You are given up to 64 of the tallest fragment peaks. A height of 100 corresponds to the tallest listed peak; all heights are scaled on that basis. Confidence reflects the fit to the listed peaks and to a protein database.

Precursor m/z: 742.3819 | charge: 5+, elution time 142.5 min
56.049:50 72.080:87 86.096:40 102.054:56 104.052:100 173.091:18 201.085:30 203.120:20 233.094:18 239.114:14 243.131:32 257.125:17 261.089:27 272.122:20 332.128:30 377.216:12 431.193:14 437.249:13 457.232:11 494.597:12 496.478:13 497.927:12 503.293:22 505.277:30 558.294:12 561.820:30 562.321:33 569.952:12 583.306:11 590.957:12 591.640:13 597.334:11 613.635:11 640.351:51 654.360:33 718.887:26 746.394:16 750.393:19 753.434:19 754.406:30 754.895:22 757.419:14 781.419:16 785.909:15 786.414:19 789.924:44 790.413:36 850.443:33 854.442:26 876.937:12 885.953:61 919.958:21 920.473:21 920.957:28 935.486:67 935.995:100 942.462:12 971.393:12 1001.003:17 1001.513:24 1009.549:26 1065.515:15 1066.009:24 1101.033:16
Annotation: {"503.293": "y4", "640.351": "y5 +H", "753.434": "y6 +I", "377.216": "y6^2", "1009.549": "y9 +GQA", "505.277": "y9^2", "561.820": "y10^2 +L", "597.334": "y11^2 +A", "654.360": "y12^2 +N", "718.887": "y13^2 +E", "754.406": "y14^2 +A", "789.924": "y15^2 +A", "854.442": "y16^2 +E", "919.958": "y17^2 +M", "613.635": "y17^3", "243.131": "b2 +LE", "457.232": "b4 +DV", "750.393": "b14^2", "785.909": "b15^2 +A", "850.443": "b16^2 +E", "885.953": "b17^2 +A", "935.486": "b18^2 +V", "1001.003": "b19^2 +M", "1065.515": "b20^2 +E", "1101.033": "b21^2 +A", "781.419": "y15-17^2", "876.937": "b17-18^2", "173.091": "int AT", "201.085": "int AE", "233.094": "int ME-28", "239.114": "int HT", "257.125": "int GQA", "261.089": "int ME", "272.122": "int AEA", "332.128": "int MEA", "431.193": "int EAVM", "583.306": "int PTLAEA", "72.080": "immonium V", "86.096": "immonium L/I", "102.054": "immonium E", "104.052": "immonium M", "562.321": "y10^2 M+1", "786.414": "b15^2 M+1", "935.995": "b18^2 M+1", "1001.513": "b19^2 M+1", "1066.009": "b20^2 M+1"}
Peptide candidates:
1) LEDVAATIHTHPTLAEAVMEAAENALGQAIHTLNR - almost certain, 99%
Mods: none | Molecular formula: C159H259N47O53S | Calculated monoisotopic mass: 3706.8737 Da | Error: -0.2 ppm | Explained intensity: 81% | Bond coverage: 18 of 34 | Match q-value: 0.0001

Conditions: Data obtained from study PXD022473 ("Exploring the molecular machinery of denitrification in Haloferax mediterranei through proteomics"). The sample was obtained from Haloferax mediterranei ATCC 33500. Conditions of this sample: strain: R-4 (ATCC 33500); material: membrane fraction (detergent micelles); genotype: wild type; treatment: anaerobic with 50 mM nitrate (denitrifying); time: 6 days anaerobic incubation; medium: 20% salt water with 0.5% yeast extract; extract: Triton X-100 solubilised membrane proteins; method: reversed-phase peptide LC, positive ESI QTOF, Auto MS/MS. The peptides come from proteins digested with trypsin. Fragmentation by CID.